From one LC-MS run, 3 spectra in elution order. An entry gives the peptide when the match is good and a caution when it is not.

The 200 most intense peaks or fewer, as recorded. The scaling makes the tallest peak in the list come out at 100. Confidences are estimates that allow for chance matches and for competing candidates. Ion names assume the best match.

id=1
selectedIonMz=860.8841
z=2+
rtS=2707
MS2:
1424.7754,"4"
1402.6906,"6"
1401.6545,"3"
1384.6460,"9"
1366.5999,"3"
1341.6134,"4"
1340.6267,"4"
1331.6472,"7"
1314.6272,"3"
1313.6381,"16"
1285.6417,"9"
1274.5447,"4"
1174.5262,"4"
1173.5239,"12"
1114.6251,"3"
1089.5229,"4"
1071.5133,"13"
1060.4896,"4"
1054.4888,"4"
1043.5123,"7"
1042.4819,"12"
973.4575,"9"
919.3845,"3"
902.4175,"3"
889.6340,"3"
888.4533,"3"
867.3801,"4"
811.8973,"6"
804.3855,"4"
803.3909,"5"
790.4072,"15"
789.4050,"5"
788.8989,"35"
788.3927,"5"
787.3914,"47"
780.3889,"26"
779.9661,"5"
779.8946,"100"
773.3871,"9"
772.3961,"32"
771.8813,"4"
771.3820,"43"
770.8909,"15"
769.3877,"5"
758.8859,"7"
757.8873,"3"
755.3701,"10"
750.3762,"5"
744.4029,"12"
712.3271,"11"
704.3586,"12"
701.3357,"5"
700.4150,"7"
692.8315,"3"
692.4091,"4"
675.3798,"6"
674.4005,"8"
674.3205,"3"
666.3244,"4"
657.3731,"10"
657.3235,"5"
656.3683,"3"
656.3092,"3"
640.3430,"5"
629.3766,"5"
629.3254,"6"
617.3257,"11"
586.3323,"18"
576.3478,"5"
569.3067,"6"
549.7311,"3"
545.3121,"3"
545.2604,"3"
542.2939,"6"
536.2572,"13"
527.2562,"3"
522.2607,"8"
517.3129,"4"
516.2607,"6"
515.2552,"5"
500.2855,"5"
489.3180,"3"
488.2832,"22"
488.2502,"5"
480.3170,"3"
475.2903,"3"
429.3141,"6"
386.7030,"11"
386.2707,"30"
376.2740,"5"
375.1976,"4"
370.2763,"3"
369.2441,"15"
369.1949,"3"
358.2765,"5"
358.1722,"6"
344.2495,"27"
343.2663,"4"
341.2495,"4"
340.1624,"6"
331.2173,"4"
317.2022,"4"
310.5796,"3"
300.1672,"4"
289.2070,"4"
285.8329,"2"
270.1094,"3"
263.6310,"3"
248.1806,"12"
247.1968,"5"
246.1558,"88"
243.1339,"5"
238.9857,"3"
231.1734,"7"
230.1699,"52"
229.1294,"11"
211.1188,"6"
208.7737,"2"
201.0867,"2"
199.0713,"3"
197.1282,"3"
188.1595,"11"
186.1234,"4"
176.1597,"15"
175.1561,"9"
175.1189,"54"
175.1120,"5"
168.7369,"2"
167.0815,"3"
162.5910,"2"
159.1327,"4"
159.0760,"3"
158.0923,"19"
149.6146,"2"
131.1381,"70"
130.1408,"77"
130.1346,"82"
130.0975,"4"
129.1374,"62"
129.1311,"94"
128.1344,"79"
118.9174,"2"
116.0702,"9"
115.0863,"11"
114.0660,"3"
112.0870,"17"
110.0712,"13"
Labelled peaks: 175.1189 y1; 246.1558 y2; 375.1976 y3; 488.2832 y4; 617.3257 y5; 386.2707 b1; 517.3129 b2; 675.3798 b4; 790.4072 b5; 158.0923 y1-NH3; 229.1294 y2-NH3; 358.1722 y3-NH3; 500.2855 b2-NH3; 586.3323 b3-H2O; 657.3731 b4-H2O; 772.3961 b5-H2O; 773.3871 b5-NH3; 358.2765 a1; 489.3180 a2; 576.3478 a3; 811.8973 precursor-H3PO4++; 112.0870 imm R-NH3; 230.1699 cleaved tag; 128.1344 reporter ion; 129.1311 reporter ion; 129.1374 reporter ion; 130.1346 reporter ion; 130.1408 reporter ion; 131.1381 reporter ion; 231.1734 cleaved tag 13C
Leading candidate: [+229.1629]-RMSADM[+15.9949]S[+79.9663]EIEAR (65%); or [+229.1629]-RMS[+79.9663]ADM[+15.9949]SEIEAR (35%)
Too few site-determining ions to place the modification firmly.

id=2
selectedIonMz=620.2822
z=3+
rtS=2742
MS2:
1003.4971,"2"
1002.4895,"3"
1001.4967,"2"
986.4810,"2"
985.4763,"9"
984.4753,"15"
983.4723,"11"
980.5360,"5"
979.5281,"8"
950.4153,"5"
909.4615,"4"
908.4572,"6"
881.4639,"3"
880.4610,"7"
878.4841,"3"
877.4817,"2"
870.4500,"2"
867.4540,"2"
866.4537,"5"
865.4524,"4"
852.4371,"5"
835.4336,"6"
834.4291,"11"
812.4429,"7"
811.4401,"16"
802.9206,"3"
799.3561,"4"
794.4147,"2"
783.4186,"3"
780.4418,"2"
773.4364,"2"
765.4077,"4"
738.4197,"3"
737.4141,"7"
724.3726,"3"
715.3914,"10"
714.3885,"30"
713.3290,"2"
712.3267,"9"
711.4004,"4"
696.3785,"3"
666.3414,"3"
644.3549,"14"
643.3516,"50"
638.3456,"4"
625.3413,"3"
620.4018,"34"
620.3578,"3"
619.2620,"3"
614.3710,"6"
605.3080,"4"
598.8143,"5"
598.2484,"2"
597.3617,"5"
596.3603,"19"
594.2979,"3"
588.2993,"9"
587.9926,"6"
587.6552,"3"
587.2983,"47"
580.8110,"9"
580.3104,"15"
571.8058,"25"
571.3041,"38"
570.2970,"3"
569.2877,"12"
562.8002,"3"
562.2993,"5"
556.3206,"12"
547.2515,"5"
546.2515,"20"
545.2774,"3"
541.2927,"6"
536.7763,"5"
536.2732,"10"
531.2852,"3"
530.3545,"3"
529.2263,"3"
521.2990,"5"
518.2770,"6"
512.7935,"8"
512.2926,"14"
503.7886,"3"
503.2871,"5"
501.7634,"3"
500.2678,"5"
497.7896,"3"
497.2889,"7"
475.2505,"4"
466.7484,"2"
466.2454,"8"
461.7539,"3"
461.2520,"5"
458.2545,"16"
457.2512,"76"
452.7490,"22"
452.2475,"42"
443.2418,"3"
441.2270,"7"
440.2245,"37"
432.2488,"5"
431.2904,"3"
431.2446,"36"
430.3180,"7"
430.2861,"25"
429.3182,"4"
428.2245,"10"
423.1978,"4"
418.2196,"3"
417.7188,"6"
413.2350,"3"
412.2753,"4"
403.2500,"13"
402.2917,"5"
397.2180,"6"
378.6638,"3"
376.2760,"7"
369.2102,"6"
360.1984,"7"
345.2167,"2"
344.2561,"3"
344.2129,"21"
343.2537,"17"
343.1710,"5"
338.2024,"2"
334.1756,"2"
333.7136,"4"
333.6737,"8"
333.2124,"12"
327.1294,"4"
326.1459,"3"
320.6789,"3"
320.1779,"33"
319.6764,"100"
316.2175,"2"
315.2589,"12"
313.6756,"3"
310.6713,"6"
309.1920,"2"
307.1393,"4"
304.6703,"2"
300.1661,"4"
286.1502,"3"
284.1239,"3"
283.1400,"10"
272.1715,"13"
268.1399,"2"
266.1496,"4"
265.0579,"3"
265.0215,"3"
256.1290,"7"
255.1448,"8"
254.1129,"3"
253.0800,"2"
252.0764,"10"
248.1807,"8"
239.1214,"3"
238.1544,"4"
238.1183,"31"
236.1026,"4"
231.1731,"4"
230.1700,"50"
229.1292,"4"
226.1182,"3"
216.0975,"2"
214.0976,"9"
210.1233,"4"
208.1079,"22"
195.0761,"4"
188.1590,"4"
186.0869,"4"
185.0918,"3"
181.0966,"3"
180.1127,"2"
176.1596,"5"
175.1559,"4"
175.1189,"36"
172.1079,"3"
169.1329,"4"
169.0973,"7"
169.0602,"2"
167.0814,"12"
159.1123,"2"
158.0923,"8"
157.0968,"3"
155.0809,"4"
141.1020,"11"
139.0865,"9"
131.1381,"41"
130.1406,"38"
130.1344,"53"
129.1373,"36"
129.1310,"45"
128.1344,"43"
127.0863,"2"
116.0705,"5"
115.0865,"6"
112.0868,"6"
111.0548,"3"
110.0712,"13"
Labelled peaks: 175.1189 y1; 360.1984 y3; 457.2512 y4; 229.1292 y4++; 556.3206 y5; 643.3516 y6; 714.3885 y7; 811.4401 y8; 344.2129 b1; 431.2446 b2; 518.2770 b3; 158.0923 y1-NH3; 286.1502 y2-NH3; 343.1710 y3-NH3; 440.2245 y4-NH3; 625.3413 y6-H2O; 696.3785 y7-H2O; 794.4147 y8-NH3; 397.2180 y8-H2O++; 880.4610 y9-H3PO4; 979.5281 y10-H3PO4; 413.2350 b2-H2O; 500.2678 b3-H2O; 587.2983 b4-H3PO4; 783.4186 b6-H3PO4; 950.4153 b7-H3PO4; 316.2175 a1; 403.2500 a2; 238.1183 int PAS-H2O; 256.1290 int PAS; 283.1400 int PGQ; 452.2475 int PASVP; 112.0868 imm R-NH3; 230.1700 cleaved tag; 128.1344 reporter ion; 129.1310 reporter ion; 129.1373 reporter ion; 130.1344 reporter ion; 130.1406 reporter ion; 131.1381 reporter ion; 231.1731 cleaved tag 13C; 239.1214 int PAS-H2O 13C; 345.2167 b1 13C; 432.2488 b2 13C; 441.2270 y4-NH3 13C; 458.2545 y4 13C; 588.2993 b4-H3PO4 13C; 644.3549 y6 13C; 715.3914 y7 13C; 812.4429 y8 13C; 881.4639 y9-H3PO4 13C; 980.5360 y10-H3PO4 13C
Leading candidate: [+229.1629]-NSSS[+79.9663]PVS[+79.9663]PASVPGQR (98%)

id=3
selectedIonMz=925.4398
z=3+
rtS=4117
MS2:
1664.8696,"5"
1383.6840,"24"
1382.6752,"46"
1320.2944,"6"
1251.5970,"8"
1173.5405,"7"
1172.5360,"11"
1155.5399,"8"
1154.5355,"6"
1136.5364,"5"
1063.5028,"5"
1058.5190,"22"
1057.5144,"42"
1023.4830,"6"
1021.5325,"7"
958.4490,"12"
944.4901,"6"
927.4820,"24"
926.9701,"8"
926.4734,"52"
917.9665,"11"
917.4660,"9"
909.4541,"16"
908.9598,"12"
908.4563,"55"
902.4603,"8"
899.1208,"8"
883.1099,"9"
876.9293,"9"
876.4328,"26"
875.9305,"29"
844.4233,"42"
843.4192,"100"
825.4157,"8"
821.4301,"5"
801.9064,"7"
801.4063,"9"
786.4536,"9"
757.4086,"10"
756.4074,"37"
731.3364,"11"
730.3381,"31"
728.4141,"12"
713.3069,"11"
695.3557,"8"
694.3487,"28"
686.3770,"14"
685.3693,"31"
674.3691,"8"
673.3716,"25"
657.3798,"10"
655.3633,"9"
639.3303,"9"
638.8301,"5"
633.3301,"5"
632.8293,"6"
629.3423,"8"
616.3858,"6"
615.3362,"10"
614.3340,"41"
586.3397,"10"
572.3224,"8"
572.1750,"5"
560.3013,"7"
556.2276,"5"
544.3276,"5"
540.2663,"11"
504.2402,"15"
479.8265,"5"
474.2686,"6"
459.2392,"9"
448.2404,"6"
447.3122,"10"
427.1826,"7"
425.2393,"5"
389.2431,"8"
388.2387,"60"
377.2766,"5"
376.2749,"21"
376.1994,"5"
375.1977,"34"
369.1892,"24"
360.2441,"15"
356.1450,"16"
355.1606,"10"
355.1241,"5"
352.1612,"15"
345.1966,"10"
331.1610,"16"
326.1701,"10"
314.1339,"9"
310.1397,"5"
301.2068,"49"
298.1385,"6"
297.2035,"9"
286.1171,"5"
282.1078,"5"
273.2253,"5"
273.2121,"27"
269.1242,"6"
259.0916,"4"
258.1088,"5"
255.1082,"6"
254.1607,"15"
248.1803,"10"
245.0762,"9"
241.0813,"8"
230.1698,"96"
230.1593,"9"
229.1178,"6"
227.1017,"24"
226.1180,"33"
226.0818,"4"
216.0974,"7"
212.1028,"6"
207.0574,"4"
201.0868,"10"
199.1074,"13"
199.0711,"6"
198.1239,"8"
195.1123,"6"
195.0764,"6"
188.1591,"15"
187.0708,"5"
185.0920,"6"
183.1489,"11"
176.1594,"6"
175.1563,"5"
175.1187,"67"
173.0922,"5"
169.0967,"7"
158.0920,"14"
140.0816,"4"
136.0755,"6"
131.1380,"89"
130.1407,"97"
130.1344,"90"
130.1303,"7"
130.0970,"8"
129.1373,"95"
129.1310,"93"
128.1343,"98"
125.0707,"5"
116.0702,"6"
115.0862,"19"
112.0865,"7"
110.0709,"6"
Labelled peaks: 175.1187 y1; 375.1977 y3; 504.2402 y4; 730.3381 y6; 843.4192 y7; 958.4490 y8; 1057.5144 y9; 1172.5360 y10; 1382.6752 y12; 875.9305 y15++; 301.2068 b1; 388.2387 b2; 614.3340 b4; 685.3693 b5; 756.4074 b6; 158.0920 y1-NH3; 713.3069 y6-NH3; 1154.5355 y10-H2O; 917.4660 b16-H3PO4++; 273.2121 a1; 360.2441 a2; 586.3397 a4; 657.3798 a5; 728.4141 a6; 173.0922 int EA-CO; 185.0920 int SP; 199.1074 int TP; 201.0868 int EA; 227.1017 int PE; 229.1178 int ID; 241.0813 int EE-H2O; 254.1607 int PR; 259.0916 int EE; 298.1385 int PEA; 314.1339 int SPE; 326.1701 int DPI; 356.1450 int PEE; 369.1892 int PRD; 425.2393 int PIDV; 427.1826 int PEEA; 540.2663 int PIDVD; 556.2276 int PEEAE; 694.3487 int PRDPID; 112.0865 imm R-NH3; 230.1698 cleaved tag; 128.1343 reporter ion; 129.1310 reporter ion; 129.1373 reporter ion; 130.1303 reporter ion; 130.1344 reporter ion; 130.1407 reporter ion; 131.1380 reporter ion; 376.1994 y3 13C; 389.2431 b2 13C; 615.3362 b4 13C; 686.3770 b5 13C; 695.3557 int PRDPID 13C; 731.3364 y6 13C; 757.4086 b6 13C; 844.4233 y7 13C; 876.4328 y15++ 13C; 876.9293 y15++ 13C2; 917.9665 b16-H3PO4++ 13C; 1058.5190 y9 13C; 1155.5399 y10-H2O 13C; 1173.5405 y10 13C; 1383.6840 y12 13C
Leading candidate: [+229.1629]-ASPEAAS[+79.9663]TPRDPIDVDLPEEAER (55%); or [+229.1629]-ASPEAAST[+79.9663]PRDPIDVDLPEEAER (45%)
Too few site-determining ions to place the modification firmly.

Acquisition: The origin of the sample is Homo sapiens. Experimental condition: strain: KKU-213; material: biliary tract cancer cells; extract: IMAC phosphopeptide enrichment. Digest: trypsin. The instrument was Q Exactive.